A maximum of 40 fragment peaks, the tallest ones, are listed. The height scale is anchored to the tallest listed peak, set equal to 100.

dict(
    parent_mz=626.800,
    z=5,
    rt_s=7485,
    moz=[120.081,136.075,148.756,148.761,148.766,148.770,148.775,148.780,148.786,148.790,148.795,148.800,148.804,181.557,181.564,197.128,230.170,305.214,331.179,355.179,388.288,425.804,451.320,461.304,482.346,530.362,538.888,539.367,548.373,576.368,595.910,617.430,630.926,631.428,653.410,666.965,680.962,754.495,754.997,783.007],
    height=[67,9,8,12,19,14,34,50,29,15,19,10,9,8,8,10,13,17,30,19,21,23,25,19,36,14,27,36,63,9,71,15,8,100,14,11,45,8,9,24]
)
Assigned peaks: 631.428 b6^2 | 595.910 b5^2 | 120.081 imm(F) | 548.373 y2 | 680.962 b7^2 | 539.367 y4^2 | 482.346 b3^2 | 538.888 b4^2 | 451.320 y1 | 783.007 b9^2 | 425.804 b2^2 | 305.214 whole tag | 530.362 y2-H2O | 653.410 y6^2 | 754.997 b8^2 isotope | 754.495 b8^2
Top candidate: (+304.21)-K(+304.21)IILNAVFGFINNPK(+304.21)PK(+304.21)
Match probability: 0.99
Mods: a TMTpro tag on the N-terminus, a TMTpro tag on K1, a TMTpro tag on K15 and a TMTpro tag on K17; Elemental formula: C124[13C]28H249N27[15N]8O33; Theoretical neutral mass: 3128.9584 Da; Bonds covered: 12 of 16; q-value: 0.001; Protein's organism: Homo sapiens; Precursor neutral mass: 3128.964 Da; Order not fixed by the main ion series: K1-I2, F10-I11, P14-K15

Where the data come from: Organism: Homo sapiens. Proteins were digested with trypsin. Precursors were fragmented using HCD; instrument: Orbitrap Eclipse.